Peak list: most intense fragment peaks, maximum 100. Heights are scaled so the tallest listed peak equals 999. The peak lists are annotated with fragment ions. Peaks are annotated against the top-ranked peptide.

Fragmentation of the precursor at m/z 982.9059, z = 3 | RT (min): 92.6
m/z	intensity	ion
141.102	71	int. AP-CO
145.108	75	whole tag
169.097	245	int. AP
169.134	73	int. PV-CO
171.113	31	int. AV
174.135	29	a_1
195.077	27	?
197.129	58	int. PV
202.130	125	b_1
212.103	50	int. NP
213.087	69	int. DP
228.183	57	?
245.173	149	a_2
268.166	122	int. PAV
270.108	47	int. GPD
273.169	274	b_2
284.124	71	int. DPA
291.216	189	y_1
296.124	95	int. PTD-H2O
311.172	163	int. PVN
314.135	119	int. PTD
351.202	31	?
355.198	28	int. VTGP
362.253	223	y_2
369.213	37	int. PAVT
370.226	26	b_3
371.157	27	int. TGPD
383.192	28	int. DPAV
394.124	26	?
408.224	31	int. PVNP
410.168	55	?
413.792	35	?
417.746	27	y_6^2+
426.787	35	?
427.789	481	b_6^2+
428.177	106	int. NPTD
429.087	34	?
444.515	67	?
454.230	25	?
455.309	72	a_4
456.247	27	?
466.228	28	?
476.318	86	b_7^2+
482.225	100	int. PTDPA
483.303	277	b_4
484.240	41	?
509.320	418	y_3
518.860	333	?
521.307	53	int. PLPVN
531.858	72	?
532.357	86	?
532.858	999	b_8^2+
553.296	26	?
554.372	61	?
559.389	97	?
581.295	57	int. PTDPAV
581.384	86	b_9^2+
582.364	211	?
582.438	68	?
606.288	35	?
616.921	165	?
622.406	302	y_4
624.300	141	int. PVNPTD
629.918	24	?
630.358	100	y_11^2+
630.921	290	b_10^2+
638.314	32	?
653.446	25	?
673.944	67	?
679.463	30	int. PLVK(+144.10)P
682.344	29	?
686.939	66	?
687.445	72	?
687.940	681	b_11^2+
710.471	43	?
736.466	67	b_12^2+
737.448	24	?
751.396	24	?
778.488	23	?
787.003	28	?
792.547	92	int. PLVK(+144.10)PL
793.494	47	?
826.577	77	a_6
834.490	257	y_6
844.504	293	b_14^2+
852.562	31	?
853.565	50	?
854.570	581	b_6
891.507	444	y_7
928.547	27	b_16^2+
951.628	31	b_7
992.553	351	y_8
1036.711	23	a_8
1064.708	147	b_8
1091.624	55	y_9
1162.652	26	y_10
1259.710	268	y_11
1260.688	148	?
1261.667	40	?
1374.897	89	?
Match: (+144.10)-GAPLVK(+144.10)PLPVNPTDPAVTGPDIFAK(+144.10) [near certain, 99%]
Modifications: an iTRAQ 4-plex tag on the N-terminus, an iTRAQ 4-plex tag on K6 and an iTRAQ 4-plex tag on K25
Chemical formula: C129[13C]9H224N31[15N]3O36
Precursor error: +0.1 ppm
Intensity explained: 79%
Bonds covered: 21 of 24
Stretches of unproven order: V5-K6, T13-D14, P20-D21

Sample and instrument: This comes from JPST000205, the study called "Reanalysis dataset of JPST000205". The sample analysed here came from Homo sapiens. Quantitative proteomics comparing a metastatic clone of the colorectal cancer cell line HCT116 with its non-metastatic parent clone. Samples were iTRAQ 4-plex labelled (metastatic: 116/117. The sample: strain: HCT116; material: cells; health: colorectal cancer; itraq mix: metastatic clone (116, 117) vs non-metastatic parent clone (114, 115). Proteins were digested with trypsin. Mass spectrometer used: LTQ Orbitrap Velos.